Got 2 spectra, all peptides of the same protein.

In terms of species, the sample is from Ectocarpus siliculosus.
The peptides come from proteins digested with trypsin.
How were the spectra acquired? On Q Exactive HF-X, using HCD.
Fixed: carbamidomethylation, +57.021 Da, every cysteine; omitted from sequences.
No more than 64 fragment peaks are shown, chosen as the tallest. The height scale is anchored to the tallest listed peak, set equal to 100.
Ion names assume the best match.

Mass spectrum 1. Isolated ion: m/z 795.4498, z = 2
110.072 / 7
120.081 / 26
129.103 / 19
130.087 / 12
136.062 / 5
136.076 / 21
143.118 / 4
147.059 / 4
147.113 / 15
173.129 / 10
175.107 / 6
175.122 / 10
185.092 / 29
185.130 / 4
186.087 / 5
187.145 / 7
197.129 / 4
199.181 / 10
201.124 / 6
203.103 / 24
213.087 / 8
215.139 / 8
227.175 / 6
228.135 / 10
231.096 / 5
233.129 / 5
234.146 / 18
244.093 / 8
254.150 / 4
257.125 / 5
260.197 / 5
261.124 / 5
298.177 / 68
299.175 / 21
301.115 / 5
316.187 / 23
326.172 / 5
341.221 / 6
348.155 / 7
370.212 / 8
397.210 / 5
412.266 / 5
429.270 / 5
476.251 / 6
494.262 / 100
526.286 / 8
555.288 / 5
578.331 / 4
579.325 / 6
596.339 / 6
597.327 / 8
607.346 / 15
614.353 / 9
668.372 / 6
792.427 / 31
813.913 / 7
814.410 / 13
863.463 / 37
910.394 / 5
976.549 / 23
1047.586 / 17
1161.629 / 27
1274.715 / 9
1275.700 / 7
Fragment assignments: {"y1": 147.113, "y2": 234.146, "y3": 397.210, "y4": 494.262, "y5": 607.346, "y7": 792.427, "y8": 863.463, "y9": 976.549, "y10": 1047.586, "y11": 1161.629, "y12": 1274.715, "b2": 203.103, "b3": 316.187, "b4": 429.270, "b6": 614.353, "y1-H2O": 129.103, "y1-NH3": 130.087, "y4-H2O": 476.251, "b2-H2O": 185.092, "b3-H2O": 298.177, "b5-NH3": 526.286, "b6-H2O": 596.339, "b6-NH3": 597.327, "a2": 175.107, "int(AL)": 185.130, "int(NA)": 186.087, "int(TL-CO)": 187.145, "int(TL-H2O)": 197.129, "int(LL-CO)": 199.181, "int(TL)": 215.139, "int(LL)": 227.175, "int(LN)": 228.135, "int(PY-CO)": 233.129, "int(AGQ)": 257.125, "int(PY)": 261.124, "int(LNA)": 299.175, "int(LLN)": 341.221, "int(PYS)": 348.155, "int(NALA)": 370.212, "Imm-Y": 136.076}
What it could be:
- TTLLNALAGQLPYSK, probability 0.99

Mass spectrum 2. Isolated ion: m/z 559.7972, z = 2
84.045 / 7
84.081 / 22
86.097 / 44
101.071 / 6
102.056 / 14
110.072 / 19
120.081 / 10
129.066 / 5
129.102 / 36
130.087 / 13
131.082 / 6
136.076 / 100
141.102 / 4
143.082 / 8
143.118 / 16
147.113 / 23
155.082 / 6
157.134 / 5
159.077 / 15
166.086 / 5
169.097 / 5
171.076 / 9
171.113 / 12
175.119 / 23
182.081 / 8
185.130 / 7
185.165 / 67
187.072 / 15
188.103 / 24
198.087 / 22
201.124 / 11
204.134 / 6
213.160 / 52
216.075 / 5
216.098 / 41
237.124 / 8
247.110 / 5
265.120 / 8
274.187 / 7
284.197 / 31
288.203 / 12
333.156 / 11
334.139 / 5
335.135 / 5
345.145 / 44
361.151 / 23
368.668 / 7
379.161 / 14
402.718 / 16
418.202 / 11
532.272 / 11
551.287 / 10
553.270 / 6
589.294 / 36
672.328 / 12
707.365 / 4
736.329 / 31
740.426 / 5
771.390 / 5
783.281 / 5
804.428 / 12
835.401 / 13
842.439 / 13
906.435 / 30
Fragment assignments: {"y1": 147.113, "y2": 204.134, "y6": 532.272, "y7": 589.294, "y8": 736.329, "y8++": 368.668, "y9": 835.401, "y9++": 418.202, "y10": 906.435, "b2": 213.160, "b3": 284.197, "y1-H2O": 129.102, "y1-NH3": 130.087, "y8-CH4SO": 672.328, "y10-CH4SO": 842.439, "a2": 185.165, "p-NH3++": 551.287, "Imm-K-NH3": 84.081, "Imm-L/I": 86.097}
What it could be:
- VLAVM(ox)GPSGSGK, probability 0.99

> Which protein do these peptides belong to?
White-brown-complex ABC transporter family (Partial) (Esi_0030_0093, D8LKI7).

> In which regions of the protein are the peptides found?
VLAVMGPSGSGK (58-69), TTLLNALAGQLPYSK (70-84).

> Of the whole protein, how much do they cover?
Residues covered: 27; residues in the protein: 665; coverage: 4%.